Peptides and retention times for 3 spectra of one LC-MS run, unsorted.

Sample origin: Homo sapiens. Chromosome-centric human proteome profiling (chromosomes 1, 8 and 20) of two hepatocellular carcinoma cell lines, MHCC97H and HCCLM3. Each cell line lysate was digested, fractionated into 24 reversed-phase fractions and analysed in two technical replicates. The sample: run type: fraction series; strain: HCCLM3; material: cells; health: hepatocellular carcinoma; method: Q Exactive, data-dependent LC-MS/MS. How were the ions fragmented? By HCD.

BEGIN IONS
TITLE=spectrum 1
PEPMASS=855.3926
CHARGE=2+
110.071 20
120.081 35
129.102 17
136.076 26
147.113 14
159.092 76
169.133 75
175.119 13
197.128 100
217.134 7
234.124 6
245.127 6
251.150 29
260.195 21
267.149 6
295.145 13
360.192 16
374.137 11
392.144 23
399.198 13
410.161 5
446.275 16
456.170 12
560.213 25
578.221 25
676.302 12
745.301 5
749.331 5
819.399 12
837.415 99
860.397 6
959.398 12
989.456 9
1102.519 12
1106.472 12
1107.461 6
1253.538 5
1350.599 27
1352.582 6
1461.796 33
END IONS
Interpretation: PVYPFFDVC[Carbamidomethyl]WHDK
Reliability: 99%
Close rivals: none
Annotated peaks: {"147.11": "y1", "399.20": "y3", "745.30": "y5", "959.40": "y7", "1106.47": "y8", "1253.54": "y9", "1350.60": "y10", "197.13": "b2", "360.19": "b3", "129.10": "y1-H2O", "169.13": "a2", "217.13": "PF-CO internal", "245.13": "PF internal", "267.15": "FF-CO internal", "295.15": "FF internal", "110.07": "Imm-H", "120.08": "Imm-F", "136.08": "Imm-Y", "159.09": "Imm-W"}
RT (min): 44.0

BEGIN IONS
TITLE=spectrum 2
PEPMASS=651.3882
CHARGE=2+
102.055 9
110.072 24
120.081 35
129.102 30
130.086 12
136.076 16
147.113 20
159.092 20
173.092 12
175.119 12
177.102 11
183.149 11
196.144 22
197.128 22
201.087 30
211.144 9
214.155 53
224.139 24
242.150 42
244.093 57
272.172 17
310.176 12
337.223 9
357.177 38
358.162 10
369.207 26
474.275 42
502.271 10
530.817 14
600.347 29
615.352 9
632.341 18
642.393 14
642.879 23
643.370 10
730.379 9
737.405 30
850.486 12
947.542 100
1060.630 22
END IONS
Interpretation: QILPLHSQIPR
Reliability: 99%
Close rivals: none
Annotated peaks: {"175.12": "y1", "272.17": "y2", "600.35": "y5", "737.41": "y6", "369.21": "y6^2", "850.49": "y7", "947.54": "y8", "474.28": "y8^2", "1060.63": "y9", "530.82": "y9^2", "242.15": "b2", "224.14": "b2-H2O", "337.22": "b3-H2O", "214.16": "a2", "642.88": "p-NH3^2", "183.15": "LP-CO internal", "211.14": "LP internal", "110.07": "Imm-H"}
RT (min): 28.7

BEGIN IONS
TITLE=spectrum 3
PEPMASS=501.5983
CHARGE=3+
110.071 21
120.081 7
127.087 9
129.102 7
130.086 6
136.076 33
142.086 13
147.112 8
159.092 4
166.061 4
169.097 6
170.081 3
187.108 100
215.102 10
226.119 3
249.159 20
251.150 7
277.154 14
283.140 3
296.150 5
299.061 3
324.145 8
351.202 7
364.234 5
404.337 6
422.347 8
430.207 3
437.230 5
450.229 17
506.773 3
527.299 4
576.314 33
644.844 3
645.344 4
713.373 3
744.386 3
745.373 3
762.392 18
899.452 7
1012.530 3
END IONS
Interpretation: DVYLIHWPQGFK
Reliability: 99%
Close rivals: none
Annotated peaks: {"147.11": "y1", "351.20": "y3", "576.31": "y5", "762.39": "y6", "899.45": "y7", "450.23": "y7^2", "1012.53": "y8", "506.77": "y8^2", "644.84": "y10^2", "215.10": "b2", "129.10": "y1-H2O", "130.09": "y1-NH3", "277.15": "y2-NH3", "187.11": "a2", "226.12": "PQ internal", "251.15": "IH internal", "283.14": "PQG internal", "296.15": "HW-CO internal", "324.15": "HW internal", "364.23": "LIH internal", "430.21": "PQGF internal", "437.23": "IHW internal", "527.30": "YLIH internal", "110.07": "Imm-H", "120.08": "Imm-F", "136.08": "Imm-Y", "159.09": "Imm-W", "645.34": "y10^2 isotope"}
RT (min): 43.4